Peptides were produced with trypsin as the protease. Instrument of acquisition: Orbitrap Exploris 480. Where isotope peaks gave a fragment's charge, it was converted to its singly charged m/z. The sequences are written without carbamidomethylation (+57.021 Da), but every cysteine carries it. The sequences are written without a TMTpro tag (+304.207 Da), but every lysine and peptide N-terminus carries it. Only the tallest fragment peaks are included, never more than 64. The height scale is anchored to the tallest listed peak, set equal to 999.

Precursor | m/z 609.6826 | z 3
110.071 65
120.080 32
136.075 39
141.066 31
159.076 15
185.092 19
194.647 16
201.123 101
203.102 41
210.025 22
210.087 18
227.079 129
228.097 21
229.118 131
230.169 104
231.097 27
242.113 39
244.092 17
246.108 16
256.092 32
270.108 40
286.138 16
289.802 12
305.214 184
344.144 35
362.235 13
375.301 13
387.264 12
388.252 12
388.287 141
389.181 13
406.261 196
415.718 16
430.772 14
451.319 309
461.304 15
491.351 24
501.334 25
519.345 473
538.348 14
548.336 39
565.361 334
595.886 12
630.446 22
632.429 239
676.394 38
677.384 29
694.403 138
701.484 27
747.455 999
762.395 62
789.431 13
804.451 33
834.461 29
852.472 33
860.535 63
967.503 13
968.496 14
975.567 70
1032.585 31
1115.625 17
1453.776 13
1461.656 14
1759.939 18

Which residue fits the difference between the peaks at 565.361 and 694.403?
The match is glutamate (E): gap 129.042, residue mass 129.043.

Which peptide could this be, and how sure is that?
TLIDLDGTENK
Confidence: 99%

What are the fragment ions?
451.319 [y1] | 565.361 [y2] | 694.403 [y3] | 852.472 [y5] | 967.503 [y6] | 406.261 [b1] | 519.345 [b2] | 632.429 [b3] | 747.455 [b4] | 860.535 [b5] | 975.567 [b6] | 1032.585 [b7] | 548.336 [y2-NH3] | 676.394 [y3-H2O] | 677.384 [y3-NH3] | 834.461 [y5-H2O] | 501.334 [b2-H2O] | 1115.625 [b8-H2O] | 491.351 [a2] | 141.066 [int GT-H2O] | 159.076 [int GT] | 201.123 [int ID-CO] | 203.102 [int TE-CO] | 229.118 [int ID] | 231.097 [int TE] | 244.092 [int EN] | 286.138 [int LDG] | 344.144 [int DLD] | 305.214 [cleaved tag]

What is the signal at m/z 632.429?
m/z: 632.429 | Ion: b3 | Description: the first 3 residues (TLI), charge 1+

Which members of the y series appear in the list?
y1, y2, y3, y5 and y6.